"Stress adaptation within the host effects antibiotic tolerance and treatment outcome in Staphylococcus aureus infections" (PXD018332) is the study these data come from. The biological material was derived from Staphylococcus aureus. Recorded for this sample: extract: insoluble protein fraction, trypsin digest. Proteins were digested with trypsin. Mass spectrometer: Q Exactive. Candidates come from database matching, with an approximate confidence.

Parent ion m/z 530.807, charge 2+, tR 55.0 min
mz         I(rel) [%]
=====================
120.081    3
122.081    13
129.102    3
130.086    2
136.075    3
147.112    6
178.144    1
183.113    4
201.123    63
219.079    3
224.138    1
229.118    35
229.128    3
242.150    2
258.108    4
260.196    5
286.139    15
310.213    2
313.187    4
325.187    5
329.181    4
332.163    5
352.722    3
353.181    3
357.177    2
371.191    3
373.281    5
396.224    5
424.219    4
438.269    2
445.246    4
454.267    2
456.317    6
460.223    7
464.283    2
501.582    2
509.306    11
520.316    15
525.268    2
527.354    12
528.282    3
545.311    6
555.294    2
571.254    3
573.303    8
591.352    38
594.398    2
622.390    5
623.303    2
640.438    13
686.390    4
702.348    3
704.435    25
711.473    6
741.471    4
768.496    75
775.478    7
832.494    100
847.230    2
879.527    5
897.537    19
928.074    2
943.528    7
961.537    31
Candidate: VEGALAM(ox)ILK - very high
Formula: C47H85N11O14S
Explained intensity: 81%
Residues the ladder does not order: none
Fragment matches:
* 832.494 = y8
* 768.496 = y8-CH4SO
* 201.123 = a2
* 591.352 = y5
* 229.118 = b2
* 961.537 = y9
* 704.435 = y6
* 897.537 = y9-CH4SO
* 520.316 = y4
* 286.139 = b3
* 640.438 = y6-CH4SO
* 527.354 = y5-CH4SO
* 775.478 = y7
* 943.528 = y9-H2O
* 147.112 = y1
* 711.473 = y7-CH4SO
* 456.317 = y4-CH4SO
* 373.281 = y3
* 332.163 = internal LAM(ox)
* 260.196 = y2
* 313.187 = internal GALA
* 258.108 = internal EGA
* 329.181 = a4
* 445.246 = internal LAM(ox)I
* 129.102 = y1-H2O
* 352.722 = y6 2+
* 219.079 = internal AM(ox)
* 371.191 = internal EGAL
* 357.177 = b4
* 130.086 = y1-NH3
* 242.150 = internal GAL